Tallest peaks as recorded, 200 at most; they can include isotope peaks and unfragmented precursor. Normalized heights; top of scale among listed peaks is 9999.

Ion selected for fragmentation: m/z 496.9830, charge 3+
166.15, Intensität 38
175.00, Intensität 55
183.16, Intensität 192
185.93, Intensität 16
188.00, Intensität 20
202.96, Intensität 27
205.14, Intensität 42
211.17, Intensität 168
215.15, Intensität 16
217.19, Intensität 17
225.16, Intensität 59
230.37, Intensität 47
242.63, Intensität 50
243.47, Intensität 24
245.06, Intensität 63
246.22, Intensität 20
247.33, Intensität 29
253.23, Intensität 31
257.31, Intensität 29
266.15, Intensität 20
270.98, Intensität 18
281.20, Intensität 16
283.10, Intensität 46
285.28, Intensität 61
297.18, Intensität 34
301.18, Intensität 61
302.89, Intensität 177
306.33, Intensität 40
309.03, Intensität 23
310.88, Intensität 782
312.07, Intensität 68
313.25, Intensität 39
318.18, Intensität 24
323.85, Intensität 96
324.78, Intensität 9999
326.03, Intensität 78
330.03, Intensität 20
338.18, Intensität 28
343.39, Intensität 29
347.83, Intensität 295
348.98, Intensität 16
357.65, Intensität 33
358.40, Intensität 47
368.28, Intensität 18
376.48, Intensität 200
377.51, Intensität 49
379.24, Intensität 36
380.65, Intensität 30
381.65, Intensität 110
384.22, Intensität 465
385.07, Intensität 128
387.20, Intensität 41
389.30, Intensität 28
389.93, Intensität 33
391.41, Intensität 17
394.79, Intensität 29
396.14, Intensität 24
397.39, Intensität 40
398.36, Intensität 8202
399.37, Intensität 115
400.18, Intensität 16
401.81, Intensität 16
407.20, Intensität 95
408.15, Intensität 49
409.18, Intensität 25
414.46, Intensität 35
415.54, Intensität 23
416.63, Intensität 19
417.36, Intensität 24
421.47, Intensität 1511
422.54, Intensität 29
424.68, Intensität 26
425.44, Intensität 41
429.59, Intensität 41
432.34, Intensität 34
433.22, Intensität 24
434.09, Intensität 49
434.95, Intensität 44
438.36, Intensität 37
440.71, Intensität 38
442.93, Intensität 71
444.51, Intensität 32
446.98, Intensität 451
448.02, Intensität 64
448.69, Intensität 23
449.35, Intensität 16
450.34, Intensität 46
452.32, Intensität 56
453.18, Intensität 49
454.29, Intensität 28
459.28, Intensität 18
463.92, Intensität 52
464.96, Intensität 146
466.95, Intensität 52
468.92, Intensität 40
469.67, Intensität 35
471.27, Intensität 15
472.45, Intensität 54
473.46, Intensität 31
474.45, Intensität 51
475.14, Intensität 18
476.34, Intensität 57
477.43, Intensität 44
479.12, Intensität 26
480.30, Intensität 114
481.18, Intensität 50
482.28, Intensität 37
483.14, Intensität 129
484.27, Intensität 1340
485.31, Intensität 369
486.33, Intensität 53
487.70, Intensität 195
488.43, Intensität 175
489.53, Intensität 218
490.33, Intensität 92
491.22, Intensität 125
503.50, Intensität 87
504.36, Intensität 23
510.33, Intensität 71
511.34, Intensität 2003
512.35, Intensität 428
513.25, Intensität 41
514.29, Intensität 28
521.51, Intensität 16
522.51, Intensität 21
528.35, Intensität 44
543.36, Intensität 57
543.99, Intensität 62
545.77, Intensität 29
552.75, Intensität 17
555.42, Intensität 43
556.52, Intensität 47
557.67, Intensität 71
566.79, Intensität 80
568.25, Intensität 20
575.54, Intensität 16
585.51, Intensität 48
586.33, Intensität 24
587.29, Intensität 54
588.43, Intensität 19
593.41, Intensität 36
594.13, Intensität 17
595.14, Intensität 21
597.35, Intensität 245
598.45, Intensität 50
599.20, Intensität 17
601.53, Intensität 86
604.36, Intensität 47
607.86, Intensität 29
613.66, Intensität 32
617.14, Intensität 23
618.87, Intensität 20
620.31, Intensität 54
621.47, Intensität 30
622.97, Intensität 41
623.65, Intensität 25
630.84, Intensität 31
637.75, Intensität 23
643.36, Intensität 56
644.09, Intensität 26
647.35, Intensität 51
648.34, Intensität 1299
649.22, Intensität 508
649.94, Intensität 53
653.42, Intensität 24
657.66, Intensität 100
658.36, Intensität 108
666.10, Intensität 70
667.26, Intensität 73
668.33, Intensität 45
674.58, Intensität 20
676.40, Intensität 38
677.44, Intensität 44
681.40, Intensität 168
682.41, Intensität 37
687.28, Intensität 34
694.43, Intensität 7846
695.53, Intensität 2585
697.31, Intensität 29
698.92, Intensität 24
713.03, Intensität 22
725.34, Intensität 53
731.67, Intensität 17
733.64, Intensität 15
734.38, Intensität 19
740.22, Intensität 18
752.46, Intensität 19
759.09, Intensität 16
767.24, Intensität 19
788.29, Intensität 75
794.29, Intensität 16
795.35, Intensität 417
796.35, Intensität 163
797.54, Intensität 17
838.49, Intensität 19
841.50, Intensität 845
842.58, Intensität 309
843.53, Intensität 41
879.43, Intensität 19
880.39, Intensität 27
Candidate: (+229.16)-APLHFPIPVIR
Posterior probability: 0.90
Error: +6.2 ppm | Bonds covered: 5 of 10 | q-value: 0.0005 | Protein: Autophagy-related protein 2 homolog B (ATG2B, Q96BY7) | Taxon: Homo sapiens | Observed mass: 1487.927 Da | Residues whose order the peaks leave open: A1-L3, P8-R11
Ion assignments: {"484.27": "y4", "597.35": "y5", "694.43": "y6", "347.83": "y6^2+", "841.50": "y7", "421.47": "y7^2+", "511.34": "b3", "648.34": "b4", "324.78": "b4^2+", "795.35": "b5", "398.36": "b5^2+", "446.98": "b6^2+", "485.31": "y4 isotope", "512.35": "b3 isotope", "598.45": "y5 isotope", "649.22": "b4 isotope", "695.53": "y6 isotope", "796.35": "b5 isotope", "842.58": "y7 isotope"}

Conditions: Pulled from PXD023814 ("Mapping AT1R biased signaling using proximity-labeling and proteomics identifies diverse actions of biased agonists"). The sample analysed here came from Homo sapiens. Conditions of this sample: material: cells (streptavidin-enriched proximity-labeled proteins); genotype: doxycycline-inducible AT1R-APEX overexpression; extract: biotin-streptavidin enrichment; method: TMT multiplexed labeling, Orbitrap. Protease for the digest: trypsin. The technique used to fragment the peptides was CID. Expect fragment mass errors of up to 0.5 m/z.